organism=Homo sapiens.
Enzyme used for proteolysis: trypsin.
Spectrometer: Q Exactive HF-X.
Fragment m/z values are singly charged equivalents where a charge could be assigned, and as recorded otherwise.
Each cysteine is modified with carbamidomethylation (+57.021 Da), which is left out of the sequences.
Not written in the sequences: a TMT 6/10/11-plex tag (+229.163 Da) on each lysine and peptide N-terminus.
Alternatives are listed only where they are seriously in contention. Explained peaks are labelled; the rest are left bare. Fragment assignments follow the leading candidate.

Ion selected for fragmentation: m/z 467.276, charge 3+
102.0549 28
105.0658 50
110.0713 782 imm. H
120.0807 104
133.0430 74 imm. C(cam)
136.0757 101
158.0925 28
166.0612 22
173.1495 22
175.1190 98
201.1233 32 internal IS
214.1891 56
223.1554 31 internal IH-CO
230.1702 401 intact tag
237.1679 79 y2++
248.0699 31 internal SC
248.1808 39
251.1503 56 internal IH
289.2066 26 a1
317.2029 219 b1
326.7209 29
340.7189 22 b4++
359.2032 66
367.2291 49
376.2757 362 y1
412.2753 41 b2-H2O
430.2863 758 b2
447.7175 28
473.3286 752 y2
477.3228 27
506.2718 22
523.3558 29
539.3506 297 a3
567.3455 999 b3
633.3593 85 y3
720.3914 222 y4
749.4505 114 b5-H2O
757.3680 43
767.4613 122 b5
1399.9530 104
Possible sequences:
1. SIHISCPK (confidence 99%)
Molecular formula: C56[13C]8H108N14[15N]2O16S | Monoisotopic mass: 1398.8059 Da | Source protein: Proteasomal ATPase-associated factor 1 (PAAF1, Q9BRP4) | Protein positions: 66-73 | Organism: Homo sapiens | Order taken from the database: none